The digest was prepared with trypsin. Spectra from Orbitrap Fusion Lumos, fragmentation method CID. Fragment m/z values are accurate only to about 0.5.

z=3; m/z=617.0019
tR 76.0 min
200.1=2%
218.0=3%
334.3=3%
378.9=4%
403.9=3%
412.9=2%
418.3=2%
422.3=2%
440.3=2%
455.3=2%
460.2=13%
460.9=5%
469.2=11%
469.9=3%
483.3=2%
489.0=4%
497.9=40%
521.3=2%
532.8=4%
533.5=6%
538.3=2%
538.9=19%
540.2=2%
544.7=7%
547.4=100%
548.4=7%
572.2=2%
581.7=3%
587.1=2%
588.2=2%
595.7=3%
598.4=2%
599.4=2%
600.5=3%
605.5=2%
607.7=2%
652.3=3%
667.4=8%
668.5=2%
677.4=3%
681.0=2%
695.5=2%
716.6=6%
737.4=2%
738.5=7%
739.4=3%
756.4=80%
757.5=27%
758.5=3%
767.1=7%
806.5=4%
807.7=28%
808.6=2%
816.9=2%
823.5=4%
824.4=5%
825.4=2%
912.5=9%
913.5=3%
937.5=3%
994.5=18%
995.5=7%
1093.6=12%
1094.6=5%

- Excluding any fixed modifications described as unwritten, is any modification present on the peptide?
  Yes, the peptide bears a TMT 6/10/11-plex tag on the N-terminus.

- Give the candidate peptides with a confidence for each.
  (+229.16)-ETYNSLGVPIGATVQA (near certain)

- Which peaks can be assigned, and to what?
  y2 at 218.0 | y4 at 418.3 | b2 at 460.2 | b6++ at 469.2 | b7++ at 497.9 | b8-H2O++ at 538.3 | b8++ at 547.4 | b10++ at 652.3 | b11++ at 681.0 | y8 at 756.4 | y8 iso1 at 757.5 | b13++ at 767.1 | b14-H2O++ at 807.7 | b5 at 824.4 | b5 iso1 at 825.4 | y10 at 912.5 | y10 iso1 at 913.5 | b6 at 937.5 | b7 at 994.5 | b7 iso1 at 995.5 | b8 at 1093.6

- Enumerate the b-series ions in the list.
  b2, b5, b6, b7, b8, b10, b11 and b13.

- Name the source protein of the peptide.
  Allophycocyanin beta chain (apcB, P06113, Synechococcus sp.), residues 114 to 129.

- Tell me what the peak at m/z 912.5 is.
  The peak at m/z 912.5 is assigned to y10, which represents the last 10 residues (GVPIGATVQA), charge 1+.